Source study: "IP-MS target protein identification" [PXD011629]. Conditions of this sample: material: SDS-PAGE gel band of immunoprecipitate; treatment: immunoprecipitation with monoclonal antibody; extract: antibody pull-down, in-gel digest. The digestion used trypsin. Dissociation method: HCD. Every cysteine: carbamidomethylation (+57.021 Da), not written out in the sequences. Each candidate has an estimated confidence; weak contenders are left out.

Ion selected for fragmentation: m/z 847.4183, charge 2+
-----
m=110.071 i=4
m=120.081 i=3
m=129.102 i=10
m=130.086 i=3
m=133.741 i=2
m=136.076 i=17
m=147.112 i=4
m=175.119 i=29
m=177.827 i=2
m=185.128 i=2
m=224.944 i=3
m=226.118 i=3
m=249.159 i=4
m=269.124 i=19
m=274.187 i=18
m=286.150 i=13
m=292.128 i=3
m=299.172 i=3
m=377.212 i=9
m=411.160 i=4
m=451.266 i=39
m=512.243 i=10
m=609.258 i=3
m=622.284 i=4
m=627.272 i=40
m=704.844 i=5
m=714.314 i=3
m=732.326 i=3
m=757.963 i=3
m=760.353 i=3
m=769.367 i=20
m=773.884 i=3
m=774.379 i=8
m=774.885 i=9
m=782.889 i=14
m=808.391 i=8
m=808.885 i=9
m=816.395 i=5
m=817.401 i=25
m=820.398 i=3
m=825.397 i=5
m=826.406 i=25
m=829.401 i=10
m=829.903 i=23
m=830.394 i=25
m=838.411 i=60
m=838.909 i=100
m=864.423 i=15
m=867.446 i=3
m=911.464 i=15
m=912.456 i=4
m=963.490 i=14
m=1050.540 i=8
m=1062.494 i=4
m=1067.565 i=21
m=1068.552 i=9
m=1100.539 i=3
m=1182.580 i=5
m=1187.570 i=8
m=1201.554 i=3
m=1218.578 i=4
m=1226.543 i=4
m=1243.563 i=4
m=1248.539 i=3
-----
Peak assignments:
175.119 y1
451.266 y3
911.464 y7
1067.565 y8
1182.580 y9
704.844 y11++
782.889 y12++
286.150 b2
512.243 b4
627.272 b5
1243.563 b10
622.284 b10++
760.353 b12++
1050.540 y8-NH3
773.884 y12-H2O++
774.379 y12-NH3++
269.124 b2-NH3
609.258 b5-H2O
1226.543 b10-NH3
838.411 parent-H2O++
838.909 parent-NH3++
120.081 imm(F)
136.076 imm(Y)
774.885 y12-NH3++ isotope
ID: ERPEDRPTFDYLR
Match confidence: 99%
Other candidates: nothing close
Cleavages seen: 7 of 12
Protein match: Tyrosine-protein kinase Lck (LCK, P06239)
Position in protein: 479-491
Precursor neutral mass: 1692.822 Da
Order taken from the database: P3-E4, P7-D10, Y11-L12